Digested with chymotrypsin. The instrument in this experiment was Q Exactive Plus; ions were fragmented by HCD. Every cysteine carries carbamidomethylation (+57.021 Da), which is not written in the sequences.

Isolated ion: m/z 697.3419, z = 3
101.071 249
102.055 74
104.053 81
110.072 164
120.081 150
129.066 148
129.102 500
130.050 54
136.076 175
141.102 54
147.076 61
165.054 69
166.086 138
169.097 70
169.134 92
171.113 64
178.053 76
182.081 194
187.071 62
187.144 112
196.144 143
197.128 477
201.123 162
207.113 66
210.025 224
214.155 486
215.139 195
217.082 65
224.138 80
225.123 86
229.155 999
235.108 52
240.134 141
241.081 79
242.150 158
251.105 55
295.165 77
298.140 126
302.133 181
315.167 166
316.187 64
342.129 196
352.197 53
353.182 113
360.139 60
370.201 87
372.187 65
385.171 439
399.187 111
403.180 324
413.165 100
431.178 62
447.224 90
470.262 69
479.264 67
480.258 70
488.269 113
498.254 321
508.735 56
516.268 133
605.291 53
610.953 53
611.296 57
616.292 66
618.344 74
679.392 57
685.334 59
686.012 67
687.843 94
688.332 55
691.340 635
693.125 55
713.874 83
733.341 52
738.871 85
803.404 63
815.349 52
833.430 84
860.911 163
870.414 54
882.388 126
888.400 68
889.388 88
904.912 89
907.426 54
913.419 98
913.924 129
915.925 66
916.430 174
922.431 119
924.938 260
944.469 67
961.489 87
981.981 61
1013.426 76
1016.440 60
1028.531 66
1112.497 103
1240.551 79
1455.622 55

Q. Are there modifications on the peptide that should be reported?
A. No modifications to list.

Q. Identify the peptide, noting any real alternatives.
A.
1) QIQDEERMVQSQKSSSPL	99%

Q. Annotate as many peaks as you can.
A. 101.07 a1, 102.06 immonium E, 104.05 immonium M, 214.16 a2, 224.14 b2-H2O, 225.12 b2-NH3, 229.16 y2, 242.15 b2, 315.17 VQS internal, 316.19 y3, 352.20 b3-H2O, 353.18 b3-NH3, 618.34 y6, 691.34 precursor-H2O^3, 738.87 y13^2, 803.40 y14^2, 833.43 y8, 860.91 y15^2, 882.39 b7-NH3, 915.93 y16-H2O^2, 916.43 y16-NH3^2, 922.43 b16-H2O^2, 924.94 y16^2, 944.47 y9-NH3, 961.49 y9, 1013.43 b8-NH3, 1112.50 b9-NH3, 1240.55 b10-NH3

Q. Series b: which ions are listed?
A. b2.

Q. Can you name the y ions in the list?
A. y2, y3, y6, y8, y9, y13, y14, y15 and y16.

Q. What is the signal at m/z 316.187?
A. The signal at m/z 316.187 is annotated y3: the last 3 residues (SPL), charge 1+.

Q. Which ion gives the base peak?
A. It is y2 at m/z 229.155: the last 2 residues (PL), charge 1+.